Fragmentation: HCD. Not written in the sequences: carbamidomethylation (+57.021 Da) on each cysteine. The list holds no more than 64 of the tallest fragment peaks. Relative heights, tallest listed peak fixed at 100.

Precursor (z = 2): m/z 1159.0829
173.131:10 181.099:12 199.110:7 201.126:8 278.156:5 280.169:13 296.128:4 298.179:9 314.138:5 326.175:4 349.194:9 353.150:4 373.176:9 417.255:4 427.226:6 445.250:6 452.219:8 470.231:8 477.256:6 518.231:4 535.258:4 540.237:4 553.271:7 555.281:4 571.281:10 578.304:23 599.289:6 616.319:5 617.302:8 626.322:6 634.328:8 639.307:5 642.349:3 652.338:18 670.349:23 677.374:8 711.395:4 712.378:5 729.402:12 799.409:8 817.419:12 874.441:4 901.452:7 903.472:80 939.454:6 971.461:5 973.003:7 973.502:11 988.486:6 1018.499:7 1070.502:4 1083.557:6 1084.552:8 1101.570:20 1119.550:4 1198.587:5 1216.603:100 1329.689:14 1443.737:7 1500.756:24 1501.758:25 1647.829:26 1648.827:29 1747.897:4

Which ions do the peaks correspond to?
- 278.156: y2 +MK
- 349.194: y3 +A
- 477.256: y4 +Q
- 578.304: y5 +T
- 677.374: y6 +V
- 903.472: y8 +PE
- 1018.499: y9 +D
- 1119.550: y10 +T
- 1216.603: y11 +P
- 1329.689: y12 +L
- 1443.737: y13 +N
- 1500.756: y14 +G
- 1647.829: y15 +F
- 973.003: y18++ +PTV
- 201.126: b2 +SI
- 373.176: b4 +GD
- 470.231: b5 +P
- 571.281: b6 +T
- 670.349: b7 +V
- 817.419: b8 +F
- 874.441: b9 +G
- 988.486: b10 +N
- 1101.570: b11 +L
- 1198.587: y11-H2O
- 452.219: b5-H2O
- 553.271: b6-H2O
- 652.338: b7-H2O
- 799.409: b8-H2O
- 971.461: b10-NH3
- 1083.557: b11-H2O
- 1084.552: b11-NH3
- 173.131: a2
- 181.099: internal-PT-H2O
- 199.110: internal-PT
- 280.169: internal-PTV-H2O
- 296.128: internal-DPT-H2O
- 298.179: internal-PTV
- 314.138: internal-DPT
- 326.175: internal-PEV
- 427.226: internal-LPTD
- 445.250: internal-PTVF
- 540.237: internal-PTDPE
- 555.281: internal-PEVTQ
- 616.319: internal-PTVFGN
- 626.322: internal-PEVTQA
- 639.307: internal-PTDPEV
- 973.502: y18++ 13C
- 1501.758: y14 13C
- 1648.827: y15 13C

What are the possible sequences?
{"SIGDPTVFGNLPTDPEVTQAMK": 0.99}

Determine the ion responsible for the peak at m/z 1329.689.
The peak at m/z 1329.689 is assigned to y12, which represents the last 12 residues (LPTDPEVTQAMK), charge 1+.

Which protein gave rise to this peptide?
Tyrosine aminotransferase (TAT, P17735), residues 77 to 98.